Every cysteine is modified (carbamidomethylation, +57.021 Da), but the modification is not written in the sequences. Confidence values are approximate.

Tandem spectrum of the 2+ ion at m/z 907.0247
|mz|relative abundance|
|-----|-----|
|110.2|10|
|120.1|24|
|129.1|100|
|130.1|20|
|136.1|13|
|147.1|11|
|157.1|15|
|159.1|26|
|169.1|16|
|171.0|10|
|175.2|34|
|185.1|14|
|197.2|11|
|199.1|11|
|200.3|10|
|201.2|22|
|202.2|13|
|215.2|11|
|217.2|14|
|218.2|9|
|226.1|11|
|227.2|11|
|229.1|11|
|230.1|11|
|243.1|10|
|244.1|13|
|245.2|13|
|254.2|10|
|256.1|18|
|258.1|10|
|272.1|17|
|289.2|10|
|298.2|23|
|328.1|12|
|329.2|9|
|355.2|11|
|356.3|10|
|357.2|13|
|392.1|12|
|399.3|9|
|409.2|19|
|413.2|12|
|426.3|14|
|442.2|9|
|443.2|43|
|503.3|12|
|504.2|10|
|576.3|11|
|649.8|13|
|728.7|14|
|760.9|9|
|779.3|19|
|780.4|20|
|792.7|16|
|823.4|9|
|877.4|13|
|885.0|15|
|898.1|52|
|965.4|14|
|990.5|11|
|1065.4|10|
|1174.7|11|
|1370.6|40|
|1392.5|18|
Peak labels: 129.1 is b2, 898.1 is prec-H2O++, 443.2 is b5, 1370.6 is y12, 175.2 is y1, 120.1 is immonium F, 272.1 is y2-NH3, 792.7 is y14++, 157.1 is y1-H2O, 426.3 is b5-NH3, 877.4 is y7, 1174.7 is y10, 990.5 is y8, 289.2 is y2, 823.4 is b9
Top hit: GATGRPVALLSQFLLNR
Estimated confidence: near certain
Modifications: none
Elemental formula: C81H137N25O22
Calculated mass: 1812.0370 Da
Intensity explained: 39%
Backbone bonds with an ion: 8 of 16
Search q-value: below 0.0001

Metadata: This one is from Salmonella phage SPN3US. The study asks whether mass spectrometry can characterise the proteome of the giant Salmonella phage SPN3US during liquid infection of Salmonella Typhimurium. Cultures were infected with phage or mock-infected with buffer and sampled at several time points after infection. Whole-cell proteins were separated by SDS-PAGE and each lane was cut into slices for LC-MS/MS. The sample: material: cells; medium: M9CA medium with glucose. The proteins had been digested by trypsin. Acquisition was done on Orbitrap Fusion Lumos. The fragment scans are low resolution (about ±0.5 m/z).